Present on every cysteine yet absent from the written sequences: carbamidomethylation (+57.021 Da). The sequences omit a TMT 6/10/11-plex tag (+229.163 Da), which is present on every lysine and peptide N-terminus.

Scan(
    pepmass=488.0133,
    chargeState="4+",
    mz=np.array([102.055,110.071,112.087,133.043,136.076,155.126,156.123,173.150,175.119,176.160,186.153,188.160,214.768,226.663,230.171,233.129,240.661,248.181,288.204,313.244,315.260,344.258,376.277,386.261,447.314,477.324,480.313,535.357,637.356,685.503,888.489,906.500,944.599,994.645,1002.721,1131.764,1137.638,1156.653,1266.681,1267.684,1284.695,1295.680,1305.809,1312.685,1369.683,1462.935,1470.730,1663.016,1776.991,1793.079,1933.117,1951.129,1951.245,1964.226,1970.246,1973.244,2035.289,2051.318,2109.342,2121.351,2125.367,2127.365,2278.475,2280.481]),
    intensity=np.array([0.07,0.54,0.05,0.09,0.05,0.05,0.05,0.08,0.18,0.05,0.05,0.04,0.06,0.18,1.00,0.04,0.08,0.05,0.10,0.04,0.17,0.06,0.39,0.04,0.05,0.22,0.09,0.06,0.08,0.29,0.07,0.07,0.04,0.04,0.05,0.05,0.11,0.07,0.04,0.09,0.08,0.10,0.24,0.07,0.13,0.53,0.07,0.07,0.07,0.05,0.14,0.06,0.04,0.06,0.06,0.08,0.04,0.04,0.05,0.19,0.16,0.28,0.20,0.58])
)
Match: IHTGERPYECTK 90%
Molecular formula: C79[13C]8H139N21[15N]2O25S | Calculated monoisotopic mass: 1948.0242 Da | Matched intensity: 37% | Residues whose order the peaks leave open: I1-H2, T3-E9
Interpreted peaks: intact tag (230.17) | immonium H (110.07) | y1 (376.28) | y2 (477.32) | a1 (315.26) | immonium C(cam) (133.04) | b2 (480.31) | a9 (1284.70) | b2++ (240.66) | y3 (637.36) | b9 (1312.69) | b6-NH3 (906.50) | immonium E (102.06) | immonium Y (136.08) | immonium R-NH3 (112.09)

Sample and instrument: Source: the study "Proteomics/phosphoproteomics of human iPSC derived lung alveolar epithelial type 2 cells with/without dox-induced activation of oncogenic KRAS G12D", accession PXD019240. In terms of species, the sample is from Homo sapiens. Sample conditions: strain: iPSC line with NKX2-1 GFP and SFTPC tdTomato reporters; material: iPSC-derived alveolar epithelial type 2 cells; genotype: doxycycline-inducible KRAS G12D in AAVS1; extract: whole proteome; tmt mix: doxycycline vs vehicle. Protein digestion was performed with trypsin. The data come from Q Exactive HF-X. Fragments with a clear isotope pattern were recalculated as singly charged ions.